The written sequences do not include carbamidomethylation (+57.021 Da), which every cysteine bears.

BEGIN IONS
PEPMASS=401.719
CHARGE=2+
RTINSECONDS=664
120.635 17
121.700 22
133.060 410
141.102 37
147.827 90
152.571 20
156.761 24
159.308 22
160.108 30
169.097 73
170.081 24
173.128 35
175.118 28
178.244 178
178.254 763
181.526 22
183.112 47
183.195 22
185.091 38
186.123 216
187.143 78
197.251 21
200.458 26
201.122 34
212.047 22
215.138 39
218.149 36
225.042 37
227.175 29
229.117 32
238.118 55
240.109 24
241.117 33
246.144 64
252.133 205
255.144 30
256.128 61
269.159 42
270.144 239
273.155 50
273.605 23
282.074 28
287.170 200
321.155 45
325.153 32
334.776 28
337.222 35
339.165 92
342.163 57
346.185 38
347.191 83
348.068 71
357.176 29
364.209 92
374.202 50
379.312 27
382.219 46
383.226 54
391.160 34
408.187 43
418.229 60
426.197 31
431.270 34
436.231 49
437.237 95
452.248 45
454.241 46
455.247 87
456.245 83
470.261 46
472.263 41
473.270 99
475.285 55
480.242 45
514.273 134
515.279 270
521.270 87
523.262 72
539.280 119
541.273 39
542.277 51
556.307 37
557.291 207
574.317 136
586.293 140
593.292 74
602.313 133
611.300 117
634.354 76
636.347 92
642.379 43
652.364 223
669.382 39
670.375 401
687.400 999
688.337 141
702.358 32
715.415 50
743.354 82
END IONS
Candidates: unassigned
Measured neutral mass: 801.423 Da

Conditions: The sample is from Homo sapiens. Protein digestion was performed with trypsin. The instrument was Orbitrap Fusion Lumos, and the fragmentation method was EThcD.